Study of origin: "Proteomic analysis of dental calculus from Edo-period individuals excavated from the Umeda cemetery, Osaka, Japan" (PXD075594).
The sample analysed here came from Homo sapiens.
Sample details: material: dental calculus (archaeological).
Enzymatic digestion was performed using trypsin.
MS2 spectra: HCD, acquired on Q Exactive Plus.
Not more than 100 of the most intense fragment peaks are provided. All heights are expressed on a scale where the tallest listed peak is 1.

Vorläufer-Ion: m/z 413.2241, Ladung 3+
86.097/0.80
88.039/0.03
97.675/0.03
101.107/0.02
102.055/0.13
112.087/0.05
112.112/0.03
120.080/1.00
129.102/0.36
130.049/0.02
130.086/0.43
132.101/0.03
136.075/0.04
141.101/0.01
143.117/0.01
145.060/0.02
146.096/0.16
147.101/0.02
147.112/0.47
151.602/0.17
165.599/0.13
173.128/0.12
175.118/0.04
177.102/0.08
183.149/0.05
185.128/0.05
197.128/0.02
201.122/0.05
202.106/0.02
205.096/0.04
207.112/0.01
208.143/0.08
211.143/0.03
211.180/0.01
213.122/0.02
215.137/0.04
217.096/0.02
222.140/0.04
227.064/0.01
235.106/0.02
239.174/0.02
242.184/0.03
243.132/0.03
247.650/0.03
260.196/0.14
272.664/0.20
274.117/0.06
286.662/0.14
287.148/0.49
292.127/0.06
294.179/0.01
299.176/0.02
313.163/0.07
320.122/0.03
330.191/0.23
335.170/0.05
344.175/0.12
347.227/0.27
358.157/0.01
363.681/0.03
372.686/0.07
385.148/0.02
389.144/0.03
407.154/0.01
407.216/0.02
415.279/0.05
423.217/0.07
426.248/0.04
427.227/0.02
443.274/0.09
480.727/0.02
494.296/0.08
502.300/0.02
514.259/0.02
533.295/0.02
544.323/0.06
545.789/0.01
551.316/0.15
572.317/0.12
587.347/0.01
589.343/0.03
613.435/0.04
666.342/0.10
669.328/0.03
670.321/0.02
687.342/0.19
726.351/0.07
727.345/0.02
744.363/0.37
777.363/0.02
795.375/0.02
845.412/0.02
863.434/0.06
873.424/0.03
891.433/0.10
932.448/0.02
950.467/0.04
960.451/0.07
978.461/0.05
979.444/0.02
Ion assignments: y1 = 147.11; y2 = 260.20; y3 = 347.23; y4 = 494.30; y4^2 = 247.65; y5 = 551.32; y6 = 666.34; b2 = 330.19; b2^2 = 165.60; b3 = 443.27; b3^2 = 222.14; b4 = 572.32; b4^2 = 286.66; b5 = 687.34; b5^2 = 344.18; b6 = 744.36; b6^2 = 372.69; b7 = 891.43; b8 = 978.46; y1-H2O = 129.10; y1-NH3 = 130.09; y2-H2O = 242.18; b2-NH3 = 313.16; b3-NH3 = 426.25; b5-H2O = 669.33; b5-NH3 = 670.32; b5-H2O^2 = 335.17; b6-H2O = 726.35; b6-H2O^2 = 363.68; b7-H2O = 873.42; b8-H2O = 960.45; b8-H2O^2 = 480.73; a1 = 146.10; a3 = 415.28; a4 = 544.32; a7 = 863.43; a8 = 950.47; precursor-H2O^3 = 407.22; int. SL-CO = 173.13; int. GF-CO = 177.10; int. SL = 201.12; int. GF = 205.10; int. FS-CO = 207.11; int. IE-CO = 215.14; int. FS-H2O = 217.10; int. FS = 235.11; int. IE = 243.13; int. GFS-H2O = 274.12; int. GFS = 292.13; int. DGF = 320.12; int. IED = 358.16; int. DGFS = 407.15; int. RIED = 514.26; immonium L/I = 86.10; immonium D = 88.04; immonium K = 101.11; immonium E = 102.06; immonium R-NH3 = 112.09; immonium F = 120.08
Peptide candidates:
1. (+26)-FRIEDGFSLK (probable, 90%)
Modified residues: an acetaldehyde adduct on the N-terminus
Error: +0.2 ppm
Matched intensity: 80%
Organism: Homo sapiens
Stretches of unproven order: F1-R2